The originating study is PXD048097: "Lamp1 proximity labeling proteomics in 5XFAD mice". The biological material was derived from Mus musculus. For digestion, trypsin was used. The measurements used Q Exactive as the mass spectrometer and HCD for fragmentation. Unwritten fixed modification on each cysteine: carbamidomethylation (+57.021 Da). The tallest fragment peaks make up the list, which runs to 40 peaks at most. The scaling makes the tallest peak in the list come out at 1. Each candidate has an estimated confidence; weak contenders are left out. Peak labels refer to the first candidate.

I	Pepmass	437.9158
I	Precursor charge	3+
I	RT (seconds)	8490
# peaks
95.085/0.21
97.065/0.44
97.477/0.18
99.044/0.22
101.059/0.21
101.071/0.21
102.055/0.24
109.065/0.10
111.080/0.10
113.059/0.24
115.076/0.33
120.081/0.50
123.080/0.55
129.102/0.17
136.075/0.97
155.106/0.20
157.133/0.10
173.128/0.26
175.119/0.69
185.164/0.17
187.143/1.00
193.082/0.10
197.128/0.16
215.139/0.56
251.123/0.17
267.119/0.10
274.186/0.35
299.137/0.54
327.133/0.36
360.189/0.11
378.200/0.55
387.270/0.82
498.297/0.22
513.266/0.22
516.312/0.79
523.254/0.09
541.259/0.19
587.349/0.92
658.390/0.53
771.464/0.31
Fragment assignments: 187.14 -> a_2; 136.08 -> imm(Y); 587.35 -> y_5; 387.27 -> y_3; 516.31 -> y_4; 175.12 -> y_1; 215.14 -> b_2; 378.20 -> b_3; 299.14 -> int(YY-CO); 658.39 -> y_6; 327.13 -> int(YY); 274.19 -> y_2; 771.46 -> y_7; 102.06 -> imm(E); 498.30 -> y_4-H2O; 513.27 -> a_4; 541.26 -> b_4; 197.13 -> b_2-H2O; 360.19 -> b_3-H2O; 523.25 -> b_4-H2O
Rank 1: TIYYLAAELVR
Match probability: 99%
Precursor mass error: +1.6 ppm; Intensity explained: 68%; Protein: Brefeldin A-inhibited guanine nucleotide-exchange protein 3 (Arfgef3, Q3UGY8); Organism: Mus musculus; Measured neutral mass: 1310.726 Da